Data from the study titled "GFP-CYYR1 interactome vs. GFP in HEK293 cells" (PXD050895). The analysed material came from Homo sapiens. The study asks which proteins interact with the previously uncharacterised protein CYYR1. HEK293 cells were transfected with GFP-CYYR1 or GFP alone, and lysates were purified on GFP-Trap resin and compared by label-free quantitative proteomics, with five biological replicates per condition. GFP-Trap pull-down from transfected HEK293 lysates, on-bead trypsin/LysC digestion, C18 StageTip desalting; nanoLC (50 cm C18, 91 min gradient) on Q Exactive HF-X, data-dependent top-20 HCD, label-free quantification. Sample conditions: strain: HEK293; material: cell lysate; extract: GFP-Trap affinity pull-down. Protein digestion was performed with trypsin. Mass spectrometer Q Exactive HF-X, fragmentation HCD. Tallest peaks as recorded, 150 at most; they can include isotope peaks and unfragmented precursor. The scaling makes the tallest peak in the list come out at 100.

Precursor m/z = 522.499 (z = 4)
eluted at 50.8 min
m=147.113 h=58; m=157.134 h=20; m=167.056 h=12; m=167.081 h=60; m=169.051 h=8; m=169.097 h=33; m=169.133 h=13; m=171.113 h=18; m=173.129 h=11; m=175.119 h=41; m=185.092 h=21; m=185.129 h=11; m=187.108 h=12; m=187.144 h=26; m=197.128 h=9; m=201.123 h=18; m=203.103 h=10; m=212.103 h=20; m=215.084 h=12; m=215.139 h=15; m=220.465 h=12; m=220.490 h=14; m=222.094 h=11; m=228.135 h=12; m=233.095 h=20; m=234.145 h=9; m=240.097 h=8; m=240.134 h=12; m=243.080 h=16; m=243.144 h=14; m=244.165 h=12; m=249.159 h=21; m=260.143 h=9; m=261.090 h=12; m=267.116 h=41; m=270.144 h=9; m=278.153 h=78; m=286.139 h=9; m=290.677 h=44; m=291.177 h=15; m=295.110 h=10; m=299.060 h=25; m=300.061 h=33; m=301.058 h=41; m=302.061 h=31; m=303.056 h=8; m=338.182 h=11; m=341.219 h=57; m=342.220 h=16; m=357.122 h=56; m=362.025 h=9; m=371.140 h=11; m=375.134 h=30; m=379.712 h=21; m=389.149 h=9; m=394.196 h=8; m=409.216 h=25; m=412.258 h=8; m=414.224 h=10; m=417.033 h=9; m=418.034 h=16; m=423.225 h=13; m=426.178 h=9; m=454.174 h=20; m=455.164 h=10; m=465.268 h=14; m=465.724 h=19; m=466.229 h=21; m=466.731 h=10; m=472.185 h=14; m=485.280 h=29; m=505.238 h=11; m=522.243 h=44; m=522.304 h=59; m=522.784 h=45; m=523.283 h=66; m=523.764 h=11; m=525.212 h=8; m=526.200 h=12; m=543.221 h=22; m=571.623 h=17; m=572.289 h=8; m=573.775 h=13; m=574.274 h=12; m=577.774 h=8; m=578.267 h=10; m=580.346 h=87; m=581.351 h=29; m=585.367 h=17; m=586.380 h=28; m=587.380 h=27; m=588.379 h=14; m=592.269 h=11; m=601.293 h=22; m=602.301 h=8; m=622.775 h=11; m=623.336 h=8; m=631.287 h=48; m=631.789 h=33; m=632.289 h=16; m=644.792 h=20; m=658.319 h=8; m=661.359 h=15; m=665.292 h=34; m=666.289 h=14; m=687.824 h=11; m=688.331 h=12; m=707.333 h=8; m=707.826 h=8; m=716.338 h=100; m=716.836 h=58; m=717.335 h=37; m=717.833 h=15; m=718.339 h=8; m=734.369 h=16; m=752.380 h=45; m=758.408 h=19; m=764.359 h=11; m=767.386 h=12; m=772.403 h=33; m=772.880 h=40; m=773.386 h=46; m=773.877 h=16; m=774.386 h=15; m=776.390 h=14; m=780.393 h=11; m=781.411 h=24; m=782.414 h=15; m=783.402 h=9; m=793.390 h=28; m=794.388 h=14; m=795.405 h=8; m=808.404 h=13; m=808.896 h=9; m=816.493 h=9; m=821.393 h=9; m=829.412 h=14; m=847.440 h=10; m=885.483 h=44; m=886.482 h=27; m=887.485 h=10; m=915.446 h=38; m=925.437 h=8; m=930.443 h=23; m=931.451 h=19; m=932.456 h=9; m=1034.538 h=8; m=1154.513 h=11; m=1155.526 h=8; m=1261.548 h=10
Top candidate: EMNPALGIDCLHKGTNDMK
Match confidence: 99%
Other candidates: none
Mods: none; Theoretical neutral mass: 2085.9646 Da; Cleavages seen: 13 of 18; From protein: T-complex protein 1 subunit epsilon (CCT5, P48643); Species: Homo sapiens; Measured neutral mass: 2085.967 Da; Stretches of unproven order: E1-M2, C10-L11, G14-D17
Peak annotations:
ion	m/z
y13 2+	716.338
y2	278.153
y1	147.113
y13 2+ 13C	716.836
b3-H2O	357.122
y11 2+	631.287
y14 2+ 13C	773.386
y14 2+	772.880
y13 2+ 13C2	717.335
y6	665.292
y11 2+ 13C	631.789
b3	375.134
y7	793.390
y8	930.443
b5	543.221
y8 2+ 13C	466.229
a2	233.095
b4-H2O	454.174
y8 2+	465.724
y8 13C	931.451
y16 3+	571.623
b2-H2O	243.080
y11 2+ 13C2	632.289
y13 2+ 13C3	717.833
b4	472.185
y7 13C	794.388
y15 2+	808.404
y10 2+	573.775
y12 2+ 13C	688.331
b2	261.090
y10 2+ 13C	574.274
b5-NH3	526.200
y14-NH3 2+	764.359
y12 2+	687.824
y11-NH3 2+	622.775
y8 2+ 13C2	466.731
y11	1261.548
b4-NH3	455.164
y8 13C2	932.456
int GID	286.139
int GIDC	389.149
y2-H2O	260.143
b5-H2O	525.212
y13-H2O 2+	707.333
y13-NH3 2+	707.826